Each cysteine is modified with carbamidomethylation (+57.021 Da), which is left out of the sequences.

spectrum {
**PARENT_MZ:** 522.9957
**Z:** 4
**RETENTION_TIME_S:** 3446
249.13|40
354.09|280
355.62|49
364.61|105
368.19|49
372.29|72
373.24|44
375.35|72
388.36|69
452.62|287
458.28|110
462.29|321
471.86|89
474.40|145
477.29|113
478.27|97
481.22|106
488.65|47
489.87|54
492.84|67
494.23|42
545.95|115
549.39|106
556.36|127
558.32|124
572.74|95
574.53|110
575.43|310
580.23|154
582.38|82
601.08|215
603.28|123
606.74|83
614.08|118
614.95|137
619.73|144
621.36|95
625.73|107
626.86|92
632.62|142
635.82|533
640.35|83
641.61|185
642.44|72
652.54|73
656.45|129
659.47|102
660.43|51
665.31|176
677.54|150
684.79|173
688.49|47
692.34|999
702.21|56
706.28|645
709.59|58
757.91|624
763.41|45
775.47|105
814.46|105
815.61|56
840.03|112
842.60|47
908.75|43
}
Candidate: QASGDSCGAPGPANISGRMQK
How sure: moderate, 70%
Other possibilities: DDKHEQDMVNGIMLSVEK with an M+1 precursor, very weak, 10%
More than one peptide fits the precursor and some of the fragments.
Peaks accounted for for the leading candidate: y14+++ = 462.29; y11++ = 580.23; b14++ = 635.82; y14++ or b15++ = 692.34; y6+ or b7+ = 706.28; b18++ = 842.60

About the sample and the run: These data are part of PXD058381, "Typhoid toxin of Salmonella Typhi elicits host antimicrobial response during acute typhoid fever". The sample under study is from Homo sapiens. Sample details: material: blood plasma, immunodepleted of 14 abundant proteins. The peptides result from digestion with trypsin. Fragmentation: CID; instrument: LTQ Orbitrap Elite. MS2 resolution: low (0.5 m/z tolerance).